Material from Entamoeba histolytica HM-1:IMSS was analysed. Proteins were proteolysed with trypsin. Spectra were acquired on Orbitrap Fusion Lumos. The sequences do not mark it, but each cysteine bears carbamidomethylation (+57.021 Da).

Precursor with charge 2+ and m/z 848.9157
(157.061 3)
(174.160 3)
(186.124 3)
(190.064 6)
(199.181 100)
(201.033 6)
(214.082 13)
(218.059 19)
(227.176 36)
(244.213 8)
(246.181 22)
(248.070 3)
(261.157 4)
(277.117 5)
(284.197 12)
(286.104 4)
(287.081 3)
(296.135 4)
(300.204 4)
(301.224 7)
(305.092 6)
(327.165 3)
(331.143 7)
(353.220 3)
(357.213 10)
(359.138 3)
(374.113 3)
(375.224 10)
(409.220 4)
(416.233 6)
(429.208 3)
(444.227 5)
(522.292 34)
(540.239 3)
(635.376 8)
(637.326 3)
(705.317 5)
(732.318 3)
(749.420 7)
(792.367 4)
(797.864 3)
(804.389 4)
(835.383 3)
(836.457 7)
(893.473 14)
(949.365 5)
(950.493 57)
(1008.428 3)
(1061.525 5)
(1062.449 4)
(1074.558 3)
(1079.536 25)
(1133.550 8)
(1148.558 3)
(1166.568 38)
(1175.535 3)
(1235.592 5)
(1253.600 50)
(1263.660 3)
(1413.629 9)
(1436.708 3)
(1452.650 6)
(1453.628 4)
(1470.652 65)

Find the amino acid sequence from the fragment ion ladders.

Precursor m/z 848.9157, charge 2+, neutral mass 1695.817 Da.

y ladder from the C-terminus, baseline water + proton = 19.018:
y2 246.181: +227.163 = a gap consistent with K + V
y3 375.224: +129.043 = E
y4 522.292: +147.068 = F
y5 635.376: +113.084 = L/I
y6 749.420: +114.044 = N
y7 836.457: +87.037 = S
y8 893.473: +57.016 = G
y9 950.493: +57.020 = G
y10 1079.536: +129.043 = E
y11 1166.568: +87.032 = S
y12 1253.600: +87.032 = S
y13 1413.629: +160.029 = C(+57.02)
y14 1470.652: +57.023 = G
Remaining mass between the last y ion and MH+: 226.17 = a mass that would fit L/I + L/I

Starting from a proton (1.007), the b series reads from the N-terminus:
b2 227.176: +226.169 = a mass that would fit L/I + L/I
b3 284.197: +57.021 = G
b4 444.227: +160.030 = C(+57.02)
b(n) 1062.449: +618.222 = an unresolved gap
b(n) 1175.535: +113.086 = L/I

These singly charged ions give only part of the sequence: {226.169}GCSSEGGSNLFE{227.163}. Read L as L or I.

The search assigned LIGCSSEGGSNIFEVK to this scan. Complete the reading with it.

226.169: LI, 226.168 by calculation
227.163: VK, 227.163 by calculation
The whole peptide comes to 1695.814 Da, against 1695.817 measured.

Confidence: very strong, 99%
Annotation: a(2) 199.18, y(14) 1470.65, y(9) 950.49, y(12) 1253.60, y(11) 1166.57, b(2) 227.18, y(4) 522.29, y(10) 1079.54, y(2) 246.18, GC internal 218.06, y(8) 893.47, b(3) 284.20, y(3)-18 357.21, y(3) 375.22, y(13) 1413.63, y(5) 635.38, y(6) 749.42, y(7) 836.46, IGC internal 331.14, GC-28 internal 190.06, GCS internal 305.09, a(4) 416.23, y(14)-18 1452.65, FE internal 277.12, b(4) 444.23, y(12)-18 1235.59, y(10)-18 1061.53, b(11) 1062.45, y(15)(2+) 792.37, y(14)-17 1453.63, CS internal 248.07, y(11)-18 1148.56, b(12) 1175.54, GCS-18 internal 287.08